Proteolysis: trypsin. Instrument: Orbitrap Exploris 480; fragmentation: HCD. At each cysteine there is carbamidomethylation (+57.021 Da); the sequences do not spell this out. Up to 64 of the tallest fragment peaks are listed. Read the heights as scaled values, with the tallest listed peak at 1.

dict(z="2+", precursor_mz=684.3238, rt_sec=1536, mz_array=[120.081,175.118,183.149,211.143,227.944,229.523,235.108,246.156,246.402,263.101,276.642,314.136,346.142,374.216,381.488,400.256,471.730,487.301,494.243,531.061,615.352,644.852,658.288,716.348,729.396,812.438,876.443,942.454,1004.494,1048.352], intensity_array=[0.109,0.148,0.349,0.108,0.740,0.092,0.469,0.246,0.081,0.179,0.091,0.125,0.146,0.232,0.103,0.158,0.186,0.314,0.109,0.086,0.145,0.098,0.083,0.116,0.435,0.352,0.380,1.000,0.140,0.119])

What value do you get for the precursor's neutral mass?
Taking the proton mass 1.00728 off the m/z and then multiplying by 2 gives 1366.633 Da.

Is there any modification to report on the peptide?
Yes, report oxidation on M5.

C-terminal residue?
Arginine [R].

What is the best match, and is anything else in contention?
DFTQM[+15.9949]NQLQAR
ID confidence: 0.99
Runners-up: -

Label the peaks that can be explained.
120.081: immonium F, 175.118: y1+, 235.108: a2+, 246.156: y2+, 263.101: b2+, 346.142: b3-H2O+, 374.216: y3+, 487.301: y4+, 494.243: y8-NH3++, 615.352: y5+, 729.396: y6+, 812.438: y7-CH4SO+, 876.443: y7+, 1004.494: y8+